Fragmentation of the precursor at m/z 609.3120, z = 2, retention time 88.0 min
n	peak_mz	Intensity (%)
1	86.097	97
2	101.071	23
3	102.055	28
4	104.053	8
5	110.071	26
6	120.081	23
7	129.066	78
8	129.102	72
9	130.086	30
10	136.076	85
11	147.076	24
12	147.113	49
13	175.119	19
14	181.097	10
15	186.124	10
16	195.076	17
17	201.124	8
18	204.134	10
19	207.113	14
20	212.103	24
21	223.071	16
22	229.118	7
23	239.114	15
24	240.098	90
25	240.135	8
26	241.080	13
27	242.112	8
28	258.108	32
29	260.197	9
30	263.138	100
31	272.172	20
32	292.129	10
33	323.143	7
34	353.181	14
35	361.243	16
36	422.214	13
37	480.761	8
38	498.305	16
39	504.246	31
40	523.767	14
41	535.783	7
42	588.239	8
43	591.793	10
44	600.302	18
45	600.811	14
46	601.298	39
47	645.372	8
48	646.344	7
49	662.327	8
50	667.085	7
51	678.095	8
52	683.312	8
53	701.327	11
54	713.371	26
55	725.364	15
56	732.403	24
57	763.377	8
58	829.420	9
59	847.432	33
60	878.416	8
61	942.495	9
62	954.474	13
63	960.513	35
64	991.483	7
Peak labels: 147.113 -> y1, 260.197 -> y2, 361.243 -> y3, 498.305 -> y4, 645.372 -> y5, 732.403 -> y6, 847.432 -> y7, 960.513 -> y8, 480.761 -> y8^2, 258.108 -> b2, 129.102 -> y1-H2O, 130.086 -> y1-NH3, 829.420 -> y7-H2O, 942.495 -> y8-H2O, 535.783 -> y9-H2O^2, 240.098 -> b2-H2O, 241.080 -> b2-NH3, 353.181 -> b3-H2O, 102.055 -> a1, 600.302 -> parent-H2O^2, 201.124 -> internal-LD-CO, 229.118 -> internal-LD, 239.114 -> internal-HT, 86.097 -> L/I immonium, 101.071 -> Q immonium, 110.071 -> H immonium, 120.081 -> F immonium
Call: EQLDSFHTLK (confidence 99%)
Modifications: none
Elemental formula: C54H84N14O18
Mass error: +0.5 ppm
Cleavages seen: 8 of 9
Source protein: Toll-like receptor 2 (TLR2, O60603)
Species: Homo sapiens
Neutral mass: 1216.609 Da

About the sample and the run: The specimen is from Homo sapiens. Sample details: material: peripheral blood mononuclear cell nuclear extract; treatment: none (nuclear proteome); extract: nuclear extract, FASP digest; method: label-free, SAX fractionation; fraction: SAX pH 11. Protein digestion was performed with trypsin. These are HCD spectra.